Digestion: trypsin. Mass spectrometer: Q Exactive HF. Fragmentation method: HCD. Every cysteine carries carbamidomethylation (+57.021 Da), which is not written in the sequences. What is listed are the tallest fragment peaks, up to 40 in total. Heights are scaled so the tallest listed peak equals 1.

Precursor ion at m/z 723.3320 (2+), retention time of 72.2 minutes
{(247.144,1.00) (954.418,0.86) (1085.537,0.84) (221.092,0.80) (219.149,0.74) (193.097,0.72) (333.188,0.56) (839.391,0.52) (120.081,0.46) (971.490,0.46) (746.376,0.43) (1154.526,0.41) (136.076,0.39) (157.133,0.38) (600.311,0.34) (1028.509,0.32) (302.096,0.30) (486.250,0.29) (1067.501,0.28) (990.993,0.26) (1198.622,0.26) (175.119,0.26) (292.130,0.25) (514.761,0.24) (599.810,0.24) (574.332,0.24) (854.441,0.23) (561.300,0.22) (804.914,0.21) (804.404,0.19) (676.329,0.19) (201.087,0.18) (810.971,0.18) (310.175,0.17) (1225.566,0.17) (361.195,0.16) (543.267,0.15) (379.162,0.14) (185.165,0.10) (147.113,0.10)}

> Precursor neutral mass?
The calculation (m/z − 1.00728) × 2 returns 1444.649 Da.

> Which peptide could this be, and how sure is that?
- GYASLDYDLDGTR [0.99]

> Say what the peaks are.
954.418  y8
221.092  b2
193.097  a2
333.188  y3
839.391  y7
1154.526  y10
136.076  immonium Y
1067.501  y9
175.119  y1
292.130  b3
561.300  y5
676.329  y6
1225.566  y11
379.162  b4